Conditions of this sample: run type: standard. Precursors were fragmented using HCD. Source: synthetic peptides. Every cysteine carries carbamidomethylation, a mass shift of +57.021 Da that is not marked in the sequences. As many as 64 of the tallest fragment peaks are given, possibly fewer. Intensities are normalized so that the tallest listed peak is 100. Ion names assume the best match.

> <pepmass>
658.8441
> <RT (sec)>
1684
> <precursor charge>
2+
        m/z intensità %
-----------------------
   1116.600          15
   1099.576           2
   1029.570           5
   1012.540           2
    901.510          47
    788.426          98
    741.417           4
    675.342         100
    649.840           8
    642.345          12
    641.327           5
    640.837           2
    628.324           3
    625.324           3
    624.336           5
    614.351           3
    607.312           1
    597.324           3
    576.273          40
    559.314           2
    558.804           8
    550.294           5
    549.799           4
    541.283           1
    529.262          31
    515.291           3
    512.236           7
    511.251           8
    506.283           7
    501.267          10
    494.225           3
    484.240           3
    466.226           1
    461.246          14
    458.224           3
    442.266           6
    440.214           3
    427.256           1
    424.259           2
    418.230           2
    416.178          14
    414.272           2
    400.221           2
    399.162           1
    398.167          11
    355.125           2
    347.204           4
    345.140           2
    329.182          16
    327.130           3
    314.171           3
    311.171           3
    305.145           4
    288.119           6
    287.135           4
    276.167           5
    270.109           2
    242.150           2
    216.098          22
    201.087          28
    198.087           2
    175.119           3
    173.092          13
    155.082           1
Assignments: 175.119 [y1]; 276.167 [y2]; 347.204 [y3]; 461.246 [y4]; 576.273 [y5]; 675.342 [y6]; 788.426 [y7]; 901.510 [y8]; 1029.570 [y9]; 515.291 [y9++]; 1116.600 [y10]; 558.804 [y10++]; 201.087 [b2]; 288.119 [b3]; 416.178 [b4]; 529.262 [b5]; 642.345 [b6]; 741.417 [b7]; 1012.540 [y9-NH3]; 506.283 [y9-H2O++]; 1099.576 [y10-NH3]; 549.799 [y10-H2O++]; 550.294 [y10-NH3++]; 270.109 [b3-H2O]; 398.167 [b4-H2O]; 511.251 [b5-H2O]; 512.236 [b5-NH3]; 624.336 [b6-H2O]; 625.324 [b6-NH3]; 173.092 [a2]; 501.267 [a5]; 614.351 [a6]; 649.840 [parent-H2O++]; 198.087 [SQ-H2O internal]; 216.098 [SQ internal]; 242.150 [QL internal]; 287.135 [NAT internal]; 311.171 [SQL-H2O internal]; 327.130 [ESQ-H2O internal]; 329.182 [SQL internal]; 345.140 [ESQ internal]; 442.266 [SQLI internal]; 458.224 [ESQL internal]
Candidates, best first:
#1 AESQLIVDNATR, probability 99%
Formula: C54H93N17O21 | Precursor mass error: +0.3 ppm | Order taken from the database: A1-E2